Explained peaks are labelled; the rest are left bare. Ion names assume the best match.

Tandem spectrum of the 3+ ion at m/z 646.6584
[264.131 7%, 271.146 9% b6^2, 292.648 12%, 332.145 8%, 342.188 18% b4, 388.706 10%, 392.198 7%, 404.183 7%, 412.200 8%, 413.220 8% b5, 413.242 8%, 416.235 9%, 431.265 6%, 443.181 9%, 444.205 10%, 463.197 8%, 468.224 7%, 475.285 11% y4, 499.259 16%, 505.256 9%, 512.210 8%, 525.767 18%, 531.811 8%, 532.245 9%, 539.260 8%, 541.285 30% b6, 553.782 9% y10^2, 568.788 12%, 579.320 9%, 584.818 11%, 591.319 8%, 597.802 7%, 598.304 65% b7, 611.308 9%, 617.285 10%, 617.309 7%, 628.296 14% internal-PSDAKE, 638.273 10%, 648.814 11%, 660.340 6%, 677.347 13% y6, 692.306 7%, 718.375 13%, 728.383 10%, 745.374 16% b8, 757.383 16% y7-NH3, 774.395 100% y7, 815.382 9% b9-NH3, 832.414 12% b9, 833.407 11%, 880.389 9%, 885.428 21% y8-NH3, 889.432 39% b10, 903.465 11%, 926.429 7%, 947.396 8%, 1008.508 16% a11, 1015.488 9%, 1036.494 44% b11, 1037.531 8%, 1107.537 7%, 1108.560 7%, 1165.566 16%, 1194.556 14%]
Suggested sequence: RGAGAQGFSGFQPSDAKEK [very high, 99%]
Theoretical neutral mass: 1936.9391 Da
Intensity explained: 51%
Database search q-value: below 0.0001
Neutral mass: 1936.953 Da
Residues whose order the peaks leave open: R1-G4, S14-D15, A16-K19

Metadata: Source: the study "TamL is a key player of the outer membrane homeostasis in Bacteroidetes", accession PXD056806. Taxonomy: Flavobacterium johnsoniae. Experimental condition: medium: CYE medium. Cleavage enzyme: trypsin. Spectra were acquired on timsTOF Pro.